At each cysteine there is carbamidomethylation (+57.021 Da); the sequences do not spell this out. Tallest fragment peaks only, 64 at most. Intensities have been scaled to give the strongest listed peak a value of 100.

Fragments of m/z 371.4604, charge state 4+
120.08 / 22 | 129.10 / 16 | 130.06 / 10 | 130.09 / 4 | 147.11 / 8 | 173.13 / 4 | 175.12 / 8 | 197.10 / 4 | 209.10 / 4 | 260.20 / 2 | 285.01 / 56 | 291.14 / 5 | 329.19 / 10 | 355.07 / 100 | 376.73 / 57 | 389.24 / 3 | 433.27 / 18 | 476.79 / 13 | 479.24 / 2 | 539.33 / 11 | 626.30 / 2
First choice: KTWDSLGRPLPGR (prob. 99%)
Modifications: none
Molecular formula: C66H107N21O18
Intensity explained: 33%
Bond coverage: 6 of 12
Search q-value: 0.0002
Residues the ladder does not order: K1-D4, G7-R8, P9-L10, P11-G12
Fragment ions:
175.12,y1
329.19,y3
376.73,y7²⁺
433.27,y8²⁺
476.79,y9²⁺
539.33,y5

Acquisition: The biological material was derived from Pseudomonas putida KT2440. Conditions of this sample: strain: PaW85 (KT2440 isogenic); material: whole cells; genotype: truA deletion; medium: M9 glucose + casamino acids; time: mid-log phase. Digestion enzyme: trypsin. MS instrument: LTQ Orbitrap XL.